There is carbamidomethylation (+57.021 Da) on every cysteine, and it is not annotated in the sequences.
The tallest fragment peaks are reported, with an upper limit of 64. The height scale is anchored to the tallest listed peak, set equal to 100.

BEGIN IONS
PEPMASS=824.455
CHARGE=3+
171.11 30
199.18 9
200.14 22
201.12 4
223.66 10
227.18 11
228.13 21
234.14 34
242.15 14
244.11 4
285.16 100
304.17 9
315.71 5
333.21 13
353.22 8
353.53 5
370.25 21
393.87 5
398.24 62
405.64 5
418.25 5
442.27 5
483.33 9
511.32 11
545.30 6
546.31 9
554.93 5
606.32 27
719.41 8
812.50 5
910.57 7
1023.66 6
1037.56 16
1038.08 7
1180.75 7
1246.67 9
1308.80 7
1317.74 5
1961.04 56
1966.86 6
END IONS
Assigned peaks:
  285.16 b3
  398.24 b4
  1961.04 y19
  234.14 y2
  171.11 b2
  606.32 y5
  200.14 KA internal
  370.25 a4
  228.13 IN internal
  1037.56 y20(2+)
  242.15 LGA internal
  333.21 y3
  227.18 LL internal
  511.32 b5
  483.33 a5
  199.18 LL-28 internal
  1246.67 y11
  719.41 y6
  201.12 IS internal
Leading candidate: GINLLGATQGTKAGLEEVISWVSK
ID confidence: 0.90
Chemical formula: C110H183N29O35 | Share of listed intensity explained: 79% | Protein: Putative NAD-dependent alcohol dehydrogenase (NVIE_018980, A0A060HSL0) | Species: Nitrososphaera viennensis | Order not fixed by the main ion series: G1-I2, G6-A13, G14-V18, S20-W21, S23-K24

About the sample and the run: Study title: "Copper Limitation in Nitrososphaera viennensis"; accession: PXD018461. The biological material was derived from Nitrososphaera viennensis EN76. Digestion protease: trypsin. The mass spectrometer used for acquisition was Q Exactive Plus. Where isotope peaks gave a fragment's charge, it was converted to its singly charged m/z.